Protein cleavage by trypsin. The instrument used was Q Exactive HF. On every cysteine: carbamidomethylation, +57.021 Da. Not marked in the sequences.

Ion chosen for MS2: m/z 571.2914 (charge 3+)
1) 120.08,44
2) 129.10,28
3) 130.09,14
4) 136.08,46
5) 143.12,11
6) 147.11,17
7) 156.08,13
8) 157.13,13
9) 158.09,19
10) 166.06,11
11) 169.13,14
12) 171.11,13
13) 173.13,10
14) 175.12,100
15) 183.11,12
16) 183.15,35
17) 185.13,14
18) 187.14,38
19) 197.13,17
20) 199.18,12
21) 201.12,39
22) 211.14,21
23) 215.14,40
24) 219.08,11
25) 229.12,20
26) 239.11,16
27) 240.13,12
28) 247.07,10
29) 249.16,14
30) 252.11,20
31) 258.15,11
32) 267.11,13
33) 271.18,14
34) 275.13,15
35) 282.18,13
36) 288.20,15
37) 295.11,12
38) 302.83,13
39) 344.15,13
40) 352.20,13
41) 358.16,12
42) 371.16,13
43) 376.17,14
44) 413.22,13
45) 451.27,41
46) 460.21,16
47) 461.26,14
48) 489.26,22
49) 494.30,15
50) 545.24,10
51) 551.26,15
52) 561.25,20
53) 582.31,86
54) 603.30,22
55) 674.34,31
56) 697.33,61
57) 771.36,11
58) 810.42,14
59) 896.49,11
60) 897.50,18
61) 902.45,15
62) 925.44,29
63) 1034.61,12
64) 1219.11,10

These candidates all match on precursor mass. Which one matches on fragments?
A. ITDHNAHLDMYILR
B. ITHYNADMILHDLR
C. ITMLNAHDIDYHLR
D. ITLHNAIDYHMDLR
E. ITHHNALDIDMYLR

The answer is E.

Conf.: 0.99
Ion assignments: 136.08 imm(Y) | 157.13 internal AL-CO | 158.09 y1-NH3+ | 175.12 y1+ | 185.13 internal AL | 187.14 a2+ | 197.13 b2-H2O+ | 201.12 internal LD-CO | 215.14 b2+ | 219.08 internal DM-CO | 229.12 internal LD | 239.11 internal TH | 247.07 internal DM | 252.11 internal HN | 271.18 y2-NH3+ | 275.13 internal HH | 288.20 y2+ | 295.11 internal MY | 344.15 internal DID | 352.20 b3+ | 358.16 internal THH-H2O | 376.17 internal THH | 451.27 y3+ | 460.21 internal HHNA | 461.26 a4+ | 489.26 b4+ | 582.31 y4+ | 603.30 b5+ | 674.34 b6+ | 697.33 y5+ | 810.42 y6+ | 902.45 b8+ | 925.44 y7+